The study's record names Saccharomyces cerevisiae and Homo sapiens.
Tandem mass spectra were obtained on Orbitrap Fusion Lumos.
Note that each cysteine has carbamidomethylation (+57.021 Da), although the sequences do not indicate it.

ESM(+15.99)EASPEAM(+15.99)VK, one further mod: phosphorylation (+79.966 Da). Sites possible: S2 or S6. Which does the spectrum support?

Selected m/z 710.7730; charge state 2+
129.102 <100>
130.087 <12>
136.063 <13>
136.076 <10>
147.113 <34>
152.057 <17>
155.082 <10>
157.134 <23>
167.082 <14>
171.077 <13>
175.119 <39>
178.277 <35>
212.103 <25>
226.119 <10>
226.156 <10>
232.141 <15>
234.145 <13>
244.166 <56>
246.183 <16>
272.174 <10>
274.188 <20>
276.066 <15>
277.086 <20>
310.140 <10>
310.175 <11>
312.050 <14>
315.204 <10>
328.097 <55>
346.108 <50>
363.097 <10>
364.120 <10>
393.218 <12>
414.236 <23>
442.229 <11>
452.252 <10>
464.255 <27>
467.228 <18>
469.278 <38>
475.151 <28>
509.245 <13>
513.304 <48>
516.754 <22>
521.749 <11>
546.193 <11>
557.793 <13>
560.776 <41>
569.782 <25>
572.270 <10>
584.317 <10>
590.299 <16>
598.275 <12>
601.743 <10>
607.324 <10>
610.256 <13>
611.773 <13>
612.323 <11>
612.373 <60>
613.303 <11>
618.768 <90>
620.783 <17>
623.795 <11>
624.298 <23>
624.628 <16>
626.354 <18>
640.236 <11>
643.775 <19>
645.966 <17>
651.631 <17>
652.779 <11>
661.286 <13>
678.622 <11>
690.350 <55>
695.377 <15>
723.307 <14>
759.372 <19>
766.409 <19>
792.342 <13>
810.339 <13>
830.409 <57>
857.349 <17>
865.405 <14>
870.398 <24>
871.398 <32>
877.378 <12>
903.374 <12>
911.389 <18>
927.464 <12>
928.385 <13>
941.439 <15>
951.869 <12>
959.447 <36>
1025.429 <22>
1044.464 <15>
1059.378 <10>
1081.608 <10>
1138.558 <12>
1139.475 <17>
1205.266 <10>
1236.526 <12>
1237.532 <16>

The fragment evidence, b3 at 364.120, y7 at 857.349 and y8 at 928.385, agrees with S6 but not with S2. Localized to S6: ESM(+15.99)EAS(+79.97)PEAM(+15.99)VK.

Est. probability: 0.99
Annotation:
129.102: y1-H2O
130.087: y1-NH3
147.113: y1
246.183: y2
346.108: b3-H2O
364.120: b3
393.218: y3
464.255: y4
475.151: b4-H2O
546.193: b5-H2O
626.354: y6-CH4SO
690.350: y6
759.372: y7-H3PO4
830.409: y8-H3PO4
857.349: y7
928.385: y8
959.447: y9-H3PO4